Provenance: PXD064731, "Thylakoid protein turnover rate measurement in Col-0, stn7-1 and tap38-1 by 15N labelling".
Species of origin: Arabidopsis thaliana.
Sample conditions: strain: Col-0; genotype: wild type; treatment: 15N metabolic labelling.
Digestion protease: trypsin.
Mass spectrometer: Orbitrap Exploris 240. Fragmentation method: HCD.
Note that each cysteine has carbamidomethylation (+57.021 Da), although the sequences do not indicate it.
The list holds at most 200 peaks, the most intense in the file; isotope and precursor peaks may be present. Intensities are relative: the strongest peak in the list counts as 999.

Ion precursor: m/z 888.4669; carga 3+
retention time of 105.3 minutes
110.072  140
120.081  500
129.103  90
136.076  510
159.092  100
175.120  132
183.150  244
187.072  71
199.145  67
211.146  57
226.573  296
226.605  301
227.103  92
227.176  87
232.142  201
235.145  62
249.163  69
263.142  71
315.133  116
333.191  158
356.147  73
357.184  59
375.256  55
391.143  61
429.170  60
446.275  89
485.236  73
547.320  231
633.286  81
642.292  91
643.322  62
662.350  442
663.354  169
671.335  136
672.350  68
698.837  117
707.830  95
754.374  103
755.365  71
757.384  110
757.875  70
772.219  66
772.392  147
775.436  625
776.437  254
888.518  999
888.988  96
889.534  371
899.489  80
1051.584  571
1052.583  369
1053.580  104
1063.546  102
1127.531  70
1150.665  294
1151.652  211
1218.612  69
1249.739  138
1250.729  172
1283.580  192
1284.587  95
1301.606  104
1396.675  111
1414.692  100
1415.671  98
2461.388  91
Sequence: GAGEIGSVTPEESSLVVYLIDTITGR
P(correct): 99%
Molecular formula: C116H191N29O42 | Calculated monoisotopic mass: 2662.3701 Da | Precursor mass error: +3.3 ppm | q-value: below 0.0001 | Observed mass: 2662.379 Da | Order taken from the database: G1-E4, I5-G6, S7-V8, P10-E12, Y18-L19
Fragment assignments: 175.12: y1, 232.14: y2, 333.19: y3, 446.28: y4, 547.32: y5, 662.35: y6, 775.44: y7, 1051.58: y9, 1150.67: y10, 1249.74: y11, 315.13: b4, 485.24: b6, 671.34: b8, 772.39: b9, 1127.53: b12, 1301.61: b14, 1414.69: b15, 754.37: b9-H2O, 1283.58: b14-H2O, 1396.68: b15-H2O, 187.07: int GE, 199.15: int VV, 227.10: int PE, 227.18: int LI, 235.15: int VY-CO, 263.14: int VY, 356.15: int PEE, 136.08: imm(Y), 663.35: y6 isotope, 776.44: y7 isotope, 1052.58: y9 isotope, 1053.58: y9 2nd isotope, 1284.59: b14-H2O isotope